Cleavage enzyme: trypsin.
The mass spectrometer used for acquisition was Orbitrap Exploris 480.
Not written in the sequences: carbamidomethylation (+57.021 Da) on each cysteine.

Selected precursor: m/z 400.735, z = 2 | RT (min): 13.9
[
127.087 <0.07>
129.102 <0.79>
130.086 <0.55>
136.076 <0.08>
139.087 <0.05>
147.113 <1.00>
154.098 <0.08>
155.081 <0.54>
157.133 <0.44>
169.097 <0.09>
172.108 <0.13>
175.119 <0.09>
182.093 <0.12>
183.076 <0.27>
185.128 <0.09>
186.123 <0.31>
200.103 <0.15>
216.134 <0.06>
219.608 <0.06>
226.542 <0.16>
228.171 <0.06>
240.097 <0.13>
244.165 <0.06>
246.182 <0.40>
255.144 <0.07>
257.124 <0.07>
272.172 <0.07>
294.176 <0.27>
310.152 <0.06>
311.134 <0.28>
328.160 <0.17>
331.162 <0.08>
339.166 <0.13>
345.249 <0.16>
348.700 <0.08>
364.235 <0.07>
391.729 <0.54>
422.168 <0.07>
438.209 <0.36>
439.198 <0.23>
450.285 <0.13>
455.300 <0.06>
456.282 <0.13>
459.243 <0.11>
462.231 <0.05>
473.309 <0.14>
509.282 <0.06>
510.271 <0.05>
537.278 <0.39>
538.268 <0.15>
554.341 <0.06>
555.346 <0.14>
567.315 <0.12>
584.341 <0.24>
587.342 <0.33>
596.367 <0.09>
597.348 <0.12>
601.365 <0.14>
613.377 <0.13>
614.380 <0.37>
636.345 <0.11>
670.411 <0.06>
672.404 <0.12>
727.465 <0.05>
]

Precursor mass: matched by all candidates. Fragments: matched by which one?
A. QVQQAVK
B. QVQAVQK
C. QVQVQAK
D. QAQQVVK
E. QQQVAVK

The answer is D, QAQQVVK. Matching the b and y ions to the spectrum gives 3 for A, 2 for B, 2 for C, 8 for D and 4 for E.

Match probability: 99%
Fragment assignments: 129.10: y1-H2O | 130.09: y1-NH3 | 147.11: y1 | 172.11: a2 | 182.09: b2-H2O | 183.08: b2-NH3 | 200.10: b2 | 228.17: y2-H2O | 246.18: y2 | 257.12: int. QQ | 310.15: b3-H2O | 311.13: b3-NH3 | 328.16: b3 | 345.25: y3 | 391.73: precursor-H2O²⁺ | 438.21: b4-H2O | 439.20: b4-NH3 | 455.30: y4-H2O | 456.28: y4-NH3 | 473.31: y4 | 537.28: b5-H2O | 538.27: b5-NH3 | 584.34: y5-NH3 | 601.37: y5 | 636.35: b6-H2O | 672.40: y6